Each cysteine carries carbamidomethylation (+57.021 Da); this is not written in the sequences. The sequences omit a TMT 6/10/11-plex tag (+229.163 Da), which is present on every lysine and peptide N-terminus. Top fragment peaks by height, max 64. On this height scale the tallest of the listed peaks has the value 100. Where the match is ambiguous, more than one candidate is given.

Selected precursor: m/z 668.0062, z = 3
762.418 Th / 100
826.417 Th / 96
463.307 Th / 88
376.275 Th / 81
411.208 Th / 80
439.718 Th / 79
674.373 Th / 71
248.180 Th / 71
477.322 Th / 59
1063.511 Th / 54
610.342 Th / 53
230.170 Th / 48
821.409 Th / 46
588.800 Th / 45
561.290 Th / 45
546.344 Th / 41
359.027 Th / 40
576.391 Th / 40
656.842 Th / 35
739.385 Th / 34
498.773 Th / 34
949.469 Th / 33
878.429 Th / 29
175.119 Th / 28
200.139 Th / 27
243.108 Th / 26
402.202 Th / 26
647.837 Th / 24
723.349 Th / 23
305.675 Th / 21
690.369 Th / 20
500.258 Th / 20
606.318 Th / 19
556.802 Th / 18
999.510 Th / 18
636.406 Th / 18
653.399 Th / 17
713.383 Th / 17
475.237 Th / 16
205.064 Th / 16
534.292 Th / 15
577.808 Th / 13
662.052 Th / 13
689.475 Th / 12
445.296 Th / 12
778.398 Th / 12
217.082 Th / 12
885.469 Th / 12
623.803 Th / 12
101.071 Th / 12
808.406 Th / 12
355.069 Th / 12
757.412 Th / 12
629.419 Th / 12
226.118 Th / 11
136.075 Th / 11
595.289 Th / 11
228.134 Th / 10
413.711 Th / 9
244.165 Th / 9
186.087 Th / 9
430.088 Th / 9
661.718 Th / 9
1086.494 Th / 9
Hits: {"MAEIM(+15.99)GANISEM(+15.99)SK": 0.99}
Mods: oxidation on M5 and oxidation on M12
Theoretical neutral mass: 2000.9987 Da
Bonds covered: 11 of 13
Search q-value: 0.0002
Source protein: Iron-containing alcohol dehydrogenase (DQK91_21595, A0A6P1Z9T4)
Residues: 307-320
Protein's organism: Oceanidesulfovibrio marinus
Explained peaks:
762.418 Th / 100 y5-64
826.417 Th / 96 y5
463.307 Th / 88 y2
376.275 Th / 81 y1
411.208 Th / 80 unassigned
439.718 Th / 79 unassigned
674.373 Th / 71 b4
248.180 Th / 71 unassigned
477.322 Th / 59 unassigned
1063.511 Th / 54 b8
610.342 Th / 53 y3
230.170 Th / 48 tag ion
821.409 Th / 46 b5
588.800 Th / 45 unassigned
561.290 Th / 45 b3
546.344 Th / 41 y3-64
359.027 Th / 40 unassigned
576.391 Th / 40 unassigned
656.842 Th / 35 unassigned
739.385 Th / 34 y4
498.773 Th / 34 unassigned
949.469 Th / 33 b7
878.429 Th / 29 b6
175.119 Th / 28 unassigned
200.139 Th / 27 unassigned
243.108 Th / 26 int GAN
402.202 Th / 26 unassigned
647.837 Th / 24 unassigned
723.349 Th / 23 unassigned
305.675 Th / 21 y3^2+
690.369 Th / 20 unassigned
500.258 Th / 20 unassigned
606.318 Th / 19 unassigned
556.802 Th / 18 unassigned
999.510 Th / 18 b8-64
636.406 Th / 18 unassigned
653.399 Th / 17 unassigned
713.383 Th / 17 unassigned
475.237 Th / 16 unassigned
205.064 Th / 16 unassigned
534.292 Th / 15 unassigned
577.808 Th / 13 unassigned
662.052 Th / 13 unassigned
689.475 Th / 12 unassigned
445.296 Th / 12 y2-18
778.398 Th / 12 unassigned
217.082 Th / 12 unassigned
885.469 Th / 12 b7-64
623.803 Th / 12 unassigned
101.071 Th / 12 unassigned
808.406 Th / 12 y5-18
355.069 Th / 12 unassigned
757.412 Th / 12 b5-64
629.419 Th / 12 unassigned
226.118 Th / 11 unassigned
136.075 Th / 11 unassigned
595.289 Th / 11 unassigned
228.134 Th / 10 unassigned
413.711 Th / 9 y5^2+
244.165 Th / 9 unassigned
186.087 Th / 9 unassigned
430.088 Th / 9 unassigned
661.718 Th / 9 unassigned
1086.494 Th / 9 unassigned

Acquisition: Taxon: Oceanidesulfovibrio marinus. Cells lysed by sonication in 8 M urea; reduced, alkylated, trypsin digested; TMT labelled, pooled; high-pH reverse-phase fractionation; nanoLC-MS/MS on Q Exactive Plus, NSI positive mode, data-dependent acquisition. Sample conditions: run type: fraction series; strain: CS1; material: cells. The peptides come from proteins digested with trypsin. The measurements used Q Exactive Plus as the mass spectrometer and HCD for fragmentation.